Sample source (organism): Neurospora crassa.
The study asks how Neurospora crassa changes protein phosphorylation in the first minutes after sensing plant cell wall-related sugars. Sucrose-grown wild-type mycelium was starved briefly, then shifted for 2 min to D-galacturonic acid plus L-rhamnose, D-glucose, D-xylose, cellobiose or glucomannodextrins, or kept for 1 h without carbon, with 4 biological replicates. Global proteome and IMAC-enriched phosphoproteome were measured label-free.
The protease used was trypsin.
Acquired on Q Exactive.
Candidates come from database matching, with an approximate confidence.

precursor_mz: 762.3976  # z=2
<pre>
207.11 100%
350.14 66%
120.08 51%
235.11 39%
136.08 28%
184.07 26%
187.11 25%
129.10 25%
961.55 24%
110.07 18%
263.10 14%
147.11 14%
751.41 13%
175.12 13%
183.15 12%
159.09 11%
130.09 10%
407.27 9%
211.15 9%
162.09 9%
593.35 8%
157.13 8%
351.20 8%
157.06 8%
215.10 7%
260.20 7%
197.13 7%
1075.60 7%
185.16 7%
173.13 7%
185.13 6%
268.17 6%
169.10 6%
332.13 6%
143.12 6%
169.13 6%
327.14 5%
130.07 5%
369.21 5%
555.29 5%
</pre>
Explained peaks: 147.11 (y1+ +K), 260.20 (y2+ +L), 407.27 (y3+ +F), 593.35 (y4+ +W), 751.41 (y6+ +GT), 961.55 (y8+ +PL), 1075.60 (y9+ +N), 235.11 (b2+ +SF), 350.14 (b3+ +D), 129.10 (y1-H2O+), 130.09 (y1-NH3+), 332.13 (b3-H2O+), 207.11 (a2+), 183.15 (int. PL-CO), 187.11 (int. DV-CO), 211.15 (int. PL), 215.10 (int. DV), 263.10 (int. FD), 268.17 (int. PLG), 369.21 (int. PLGT), 555.29 (int. PLGTW), 120.08 (immonium F), 159.09 (immonium W)
Suggested sequence: SFDVNPLGTWFLK
ID confidence: firm, 99%
Modifications: none
Chemical formula: C74H106N16O19
Precursor mass error: -0.9 ppm
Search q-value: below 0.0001
Source protein: Oxysterol binding protein 1 (NCU00579, V5IQK7)
Protein's organism: Neurospora crassa